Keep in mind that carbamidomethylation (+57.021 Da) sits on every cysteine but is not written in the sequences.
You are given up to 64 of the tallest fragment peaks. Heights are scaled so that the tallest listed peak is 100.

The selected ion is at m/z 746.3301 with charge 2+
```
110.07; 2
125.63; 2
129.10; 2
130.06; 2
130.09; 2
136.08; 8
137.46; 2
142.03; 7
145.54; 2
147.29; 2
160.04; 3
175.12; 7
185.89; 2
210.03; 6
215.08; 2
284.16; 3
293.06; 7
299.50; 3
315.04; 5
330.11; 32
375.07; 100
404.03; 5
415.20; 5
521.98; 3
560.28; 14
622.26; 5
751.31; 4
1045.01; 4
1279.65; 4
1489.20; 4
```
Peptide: (-17.03)-QAM(+15.99)IQAVEDM(+15.99)GQR
Estimated probability: 90%
Alternative assignments: none close
Molecular formula: C59H98N18O23S2
Matched intensity: 19%
Protein: LL-diaminopimelate aminotransferase (dapL, Q31PY6)
Position in protein: 54-66
Taxon: Synechococcus elongatus
Precursor neutral mass: 1490.646 Da
Stretches of unproven order: Q1-M3, I4-V7, D9-Q12
Peak identities:
330.11	b3
175.12	y1
622.26	y5
751.31	y6

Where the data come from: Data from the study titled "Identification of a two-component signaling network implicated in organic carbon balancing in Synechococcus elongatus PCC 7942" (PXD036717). Material from Synechococcus elongatus PCC 7942 = FACHB-805 was analysed. Sample details: strain: PCC 7942; material: cells; genotype: sucrose export strain (CscB-SPS); extract: streptavidin-enriched biotinylated proteins; comparison: NblS-APEX2 bait versus parent strain without fusion. Enzyme used for proteolysis: trypsin. Measurements were performed with Q Exactive as the instrument. Processing: isotope clusters collapsed and converted to charge 1; other peaks left as measured.